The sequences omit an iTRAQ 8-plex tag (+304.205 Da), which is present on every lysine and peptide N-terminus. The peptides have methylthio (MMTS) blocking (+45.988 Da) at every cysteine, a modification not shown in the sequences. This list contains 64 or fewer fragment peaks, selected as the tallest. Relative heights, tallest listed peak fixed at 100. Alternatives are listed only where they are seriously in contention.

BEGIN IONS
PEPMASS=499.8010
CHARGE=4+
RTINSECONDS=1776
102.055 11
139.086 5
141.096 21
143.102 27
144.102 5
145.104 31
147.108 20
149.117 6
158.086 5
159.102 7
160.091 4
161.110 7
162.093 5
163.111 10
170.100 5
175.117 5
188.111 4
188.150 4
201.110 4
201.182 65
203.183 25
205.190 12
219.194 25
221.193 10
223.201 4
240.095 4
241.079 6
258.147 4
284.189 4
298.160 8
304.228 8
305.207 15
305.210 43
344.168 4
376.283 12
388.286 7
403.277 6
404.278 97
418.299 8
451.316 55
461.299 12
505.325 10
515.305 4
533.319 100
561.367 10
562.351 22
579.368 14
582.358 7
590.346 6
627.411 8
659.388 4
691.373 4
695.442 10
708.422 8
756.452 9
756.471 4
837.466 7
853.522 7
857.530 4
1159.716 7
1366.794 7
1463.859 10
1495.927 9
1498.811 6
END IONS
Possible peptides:
1. VEPPKEEQK, 99%
PTMs: only the fixed ones | Calculated monoisotopic mass: 1995.1769 Da | Error: -1.0 ppm | Share of listed intensity explained: 47% | Cleavages seen: 7 of 8 | Protein match: Heat shock 70 kDa protein 4 (HSPA4, P34932) | Organism: Homo sapiens | Observed mass: 1995.175 Da | Residues the ladder does not order: P4-K5
Explained peaks: b2 = 533.319 | b1 = 404.278 | y1 = 451.316 | whole tag = 305.210 | y2-NH3 = 562.351 | y2 = 579.368 | a1 = 376.283 | imm E = 102.055 | y7 = 1463.859 | a2 = 505.325 | int EPPK = 756.452 | y3 = 708.422 | int PPK = 627.411 | b5 = 1159.716 | y4 = 837.466 | y6 = 1366.794 | b2-H2O = 515.305

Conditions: This sample is of Homo sapiens origin. Conditions of this sample: strain: Calu-3; material: cells. Enzyme: trypsin. The instrument in this experiment was TripleTOF 5600.